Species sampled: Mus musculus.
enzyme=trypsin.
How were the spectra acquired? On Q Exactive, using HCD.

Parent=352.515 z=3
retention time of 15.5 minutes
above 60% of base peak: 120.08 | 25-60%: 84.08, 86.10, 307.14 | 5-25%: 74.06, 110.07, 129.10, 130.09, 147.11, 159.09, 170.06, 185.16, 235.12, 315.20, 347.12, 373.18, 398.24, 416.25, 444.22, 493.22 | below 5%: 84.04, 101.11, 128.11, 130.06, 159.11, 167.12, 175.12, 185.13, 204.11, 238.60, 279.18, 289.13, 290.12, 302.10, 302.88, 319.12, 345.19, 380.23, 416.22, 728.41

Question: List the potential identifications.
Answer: {"KSVTFWC(cam)K": "99%"}

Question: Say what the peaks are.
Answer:
y1+	147.11
y1++	74.06
y2+	307.14
y3+	493.22
b3+	315.20
b4+	416.25
y1-H2O+	129.10
y1-NH3+	130.09
y2-H2O+	289.13
y2-NH3+	290.12
y3-NH3++	238.60
b4-H2O+	398.24
a1+	101.11
internal-WC(cam)-CO	319.12
internal-WC(cam)	347.12
K-NH3 immonium	84.08
F immonium	120.08
W immonium	159.09